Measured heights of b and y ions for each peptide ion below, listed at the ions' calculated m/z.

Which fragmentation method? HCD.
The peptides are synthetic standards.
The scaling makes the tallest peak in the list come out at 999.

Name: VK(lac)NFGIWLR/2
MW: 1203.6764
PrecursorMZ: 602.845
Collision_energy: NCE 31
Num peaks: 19
175.119 185 y1
288.203 82 y2
294.187 1 y4^2+
300.192 386 b2
366.208 3 b6^2+
396.232 2 y6^2+
414.235 129 b3
453.253 2 y7^2+
474.282 179 y3
515.790 2 b8^2+
553.311 54 y8^2+
561.303 21 b4
587.366 62 y4
618.325 22 b5
644.388 305 y5
791.456 308 y6
905.499 999 y7
1030.572 1 b8
1105.615 108 y8

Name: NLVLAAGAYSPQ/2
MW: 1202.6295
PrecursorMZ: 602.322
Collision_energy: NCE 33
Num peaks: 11
147.076 166 y1
228.134 202 b2
244.129 999 y2
327.203 248 b3
331.161 130 y3
440.287 31 b4
511.324 24 b5
582.361 12 b6
622.283 13 y6
639.382 23 b7
710.420 16 b8

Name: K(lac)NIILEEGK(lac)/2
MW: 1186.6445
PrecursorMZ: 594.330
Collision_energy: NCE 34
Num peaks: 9
315.166 999 b2
428.250 448 b3
534.241 274 y4
541.334 85 b4
647.325 550 y5
654.419 20 b5
760.409 507 y6
873.493 368 y7
987.536 210 y8

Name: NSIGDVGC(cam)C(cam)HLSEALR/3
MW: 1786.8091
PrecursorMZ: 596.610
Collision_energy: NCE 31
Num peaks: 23
175.119 570 y1
202.082 467 b2
288.203 28 y2
315.166 300 b3
359.240 65 y3
413.233 21 y7^2+
488.283 52 y4
493.248 48 y8^2+
575.315 351 y5
601.774 414 y10^2+
607.258 28 b11^2+
651.308 621 y11^2+
688.399 166 y6
708.822 198 y12^2+
715.295 27 b13^2+
737.332 999 y13^2+
793.874 338 y14^2+
825.458 193 y7
837.390 19 y15^2+
963.366 13 b9
985.488 133 y8
1202.541 139 y10
1300.541 31 b12

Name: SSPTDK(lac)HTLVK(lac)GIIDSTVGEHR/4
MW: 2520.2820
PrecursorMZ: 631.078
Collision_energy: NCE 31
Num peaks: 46
156.593 27 y2^2+
175.071 420 b2
175.119 143 y1
249.625 84 y4^2+
299.159 205 y5^2+
312.178 204 y2
349.683 65 y6^2+
373.172 26 b4
393.199 106 y7^2+
413.190 17 b7^2+
441.220 114 y3
450.712 92 y8^2+
461.912 18 y12^3+
498.242 999 y4
507.254 169 y9^2+
520.256 6 b9^2+
563.796 43 y10^2+
592.307 96 y11^2+
597.310 370 y5
611.999 9 y16^3+
669.849 7 b11^2+
692.365 94 y12^2+
698.358 279 y6
698.359 279 b12^2+
717.046 18 y18^3+
750.729 24 y19^3+
783.064 12 b21^3+
783.080 12 y20^3+
785.390 224 y7
798.441 14 y14^2+
868.957 2 b15^2+
900.417 532 y8
912.473 6 b16^2+
917.495 30 y16^2+
926.421 1 b8
1013.501 166 y9
1017.553 2 y17^2+
1039.505 2 b9
1075.066 22 y18^2+
1105.563 8 b20^2+
1125.590 20 y19^2+
1126.585 20 y10
1138.574 28 b10
1183.607 136 y11
1383.723 16 y12
1395.711 3 b12

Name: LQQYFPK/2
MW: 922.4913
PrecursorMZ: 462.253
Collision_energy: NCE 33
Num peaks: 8
147.113 183 y1
242.150 225 b2
244.166 999 y2
370.208 44 b3
391.234 286 y3
554.297 116 y4
682.356 219 y5
810.414 138 y6

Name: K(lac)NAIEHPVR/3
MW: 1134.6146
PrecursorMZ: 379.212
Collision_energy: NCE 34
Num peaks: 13
175.119 451 y1
186.124 64 y3^2+
254.653 133 y4^2+
274.187 129 y2
315.166 137 b2
371.240 999 y3
375.716 63 y6^2+
386.203 166 b3
411.235 35 y7^2+
508.299 489 y4
637.342 415 y5
750.426 150 y6
821.463 30 y7